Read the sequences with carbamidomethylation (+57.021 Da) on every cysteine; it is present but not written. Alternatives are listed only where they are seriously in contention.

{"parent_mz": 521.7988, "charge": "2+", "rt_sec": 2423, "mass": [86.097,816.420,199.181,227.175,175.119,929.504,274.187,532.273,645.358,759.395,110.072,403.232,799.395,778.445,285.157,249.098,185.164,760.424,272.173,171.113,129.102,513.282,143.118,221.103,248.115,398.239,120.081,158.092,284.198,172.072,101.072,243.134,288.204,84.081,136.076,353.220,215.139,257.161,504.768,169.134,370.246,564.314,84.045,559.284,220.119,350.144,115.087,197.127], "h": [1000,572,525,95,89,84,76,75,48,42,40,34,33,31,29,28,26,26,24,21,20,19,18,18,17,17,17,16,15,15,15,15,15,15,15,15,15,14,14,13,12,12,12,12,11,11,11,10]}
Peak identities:
* 84.045 = Imm-E-H2O
* 86.097 = Imm-L/I
* 143.118 = int(IG-CO)
* 158.092 = y1-NH3
* 171.113 = int(IG)
* 172.072 = int(GN)
* 175.119 = y1
* 199.181 = a2
* 215.139 = int(IE-CO)
* 227.175 = b2
* 243.134 = int(IE)
* 257.161 = y2-NH3
* 274.187 = y2
* 284.198 = b3
* 285.157 = int(IGN)
* 370.246 = a4
* 398.239 = b4
* 403.232 = y3
* 513.282 = parent-NH3²⁺
* 532.273 = y4
* 645.358 = y5
* 759.395 = y6
* 799.395 = y7-NH3
* 816.420 = y7
* 929.504 = y8
Likeliest peptide: IIGNIEEVR
Posterior probability: 0.99
Alternative assignments: none
Elemental formula: C45H79N13O15
Precursor error: +1.1 ppm
Share of listed intensity explained: 87%
Bonds covered: 8 of 8
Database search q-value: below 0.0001
Source protein: Glutamine--fructose-6-phosphate aminotransferase [isomerizing] (glmS, A0AAE6FX39)
Measured neutral mass: 1041.583 Da

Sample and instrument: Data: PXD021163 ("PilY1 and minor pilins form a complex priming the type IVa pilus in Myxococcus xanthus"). The material is from Myxococcus xanthus DK 1622. Experimental condition: strain: DK1622 derivative. Cleaved with trypsin. Spectra from Q Exactive.